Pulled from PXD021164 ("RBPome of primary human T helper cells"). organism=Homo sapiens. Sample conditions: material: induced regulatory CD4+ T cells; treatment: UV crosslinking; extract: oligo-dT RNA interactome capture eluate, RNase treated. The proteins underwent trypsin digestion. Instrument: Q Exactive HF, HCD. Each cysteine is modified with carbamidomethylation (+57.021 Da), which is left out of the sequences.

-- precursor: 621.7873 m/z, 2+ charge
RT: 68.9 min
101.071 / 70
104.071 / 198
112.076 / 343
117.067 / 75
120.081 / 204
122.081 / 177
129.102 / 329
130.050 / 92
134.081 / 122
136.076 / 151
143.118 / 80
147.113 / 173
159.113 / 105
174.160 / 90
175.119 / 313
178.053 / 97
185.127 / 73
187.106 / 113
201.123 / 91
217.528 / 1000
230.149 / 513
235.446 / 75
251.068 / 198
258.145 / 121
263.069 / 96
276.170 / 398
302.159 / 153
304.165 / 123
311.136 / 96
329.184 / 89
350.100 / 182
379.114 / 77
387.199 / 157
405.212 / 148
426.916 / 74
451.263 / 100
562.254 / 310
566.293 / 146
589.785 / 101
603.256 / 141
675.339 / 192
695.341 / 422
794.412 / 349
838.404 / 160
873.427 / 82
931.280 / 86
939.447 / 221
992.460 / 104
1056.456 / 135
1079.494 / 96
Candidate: VSDM(+15.99)VEDLYR
Est. probability: 0.99
Alternative assignments: -
PTMs: oxidation on M4; Formula: C52H83N13O20S; Mass error: +0.2 ppm; Explained intensity: 26%; Bonds covered: 6 of 9; Protein match: TPR and ankyrin repeat-containing protein 1 (TRANK1, O15050); Position in protein: 2844-2853; Protein's organism: Homo sapiens; Residues whose order the peaks leave open: V1-S2, D3-M4, L8-Y9
Assignments: 695.341: y5; 794.412: y6; 175.119: y1; 350.100: int(SDM(+15.99)); 136.076: immonium Y; 566.293: y4; 1056.456: y8; 187.106: b2; 159.113: a2; 992.460: y8-CH4SO; 589.785: parent-CH4SO 2+; 451.263: y3; 1079.494: y9-CH4SO